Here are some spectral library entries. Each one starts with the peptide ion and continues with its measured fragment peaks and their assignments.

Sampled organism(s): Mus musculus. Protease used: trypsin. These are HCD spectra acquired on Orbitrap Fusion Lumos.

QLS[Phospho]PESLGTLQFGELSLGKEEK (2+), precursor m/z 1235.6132
> 186.123: 14.0 = GK internal
> 227.102: 18.8 = PE internal
> 296.124: 41.2 = PES-H2O internal
> 311.172: 22.6 = b3-H3PO4
> 314.135: 17.7 = PES internal
> 363.203: 30.9
> 387.188: 24.6 = y3-H2O
> 391.138: 22.8 = b3-H2O
> 391.198: 31.8
> 405.199: 17.7 = y3
> 520.242: 50.7
> 533.294: 17.8 = y4
> 589.263: 58.9
> 590.314: 68.3 = y5
> 607.274: 34.9
> 702.348: 24.9
> 703.393: 37.0 = y6
> 790.433: 70.4 = y7
> 860.418: 14.5
> 903.516: 38.1 = y8
> 1031.539: 21.9 = y19++
> 1032.043: 47.7 = y19++ M+1
> 1066.553: 21.5
> 1089.580: 64.6 = y10
> 1169.112: 22.8
> 1177.618: 28.1
> 1178.117: 100.0
> 1187.125: 25.2
> 1218.614: 19.5
> 1227.109: 23.7 = precursor-NH3++
> 1347.685: 30.1 = y12-NH3
> 1364.704: 30.9 = y12
> 1477.793: 21.6 = y13
> 1478.795: 24.5 = y13 M+1
> 1579.844: 14.2
> 1618.849: 14.3 = y15-NH3
> 1635.859: 48.7 = y15
> 1636.867: 59.7 = y15 M+1
> 1749.946: 17.1
> 1836.983: 19.2
Probability: 99%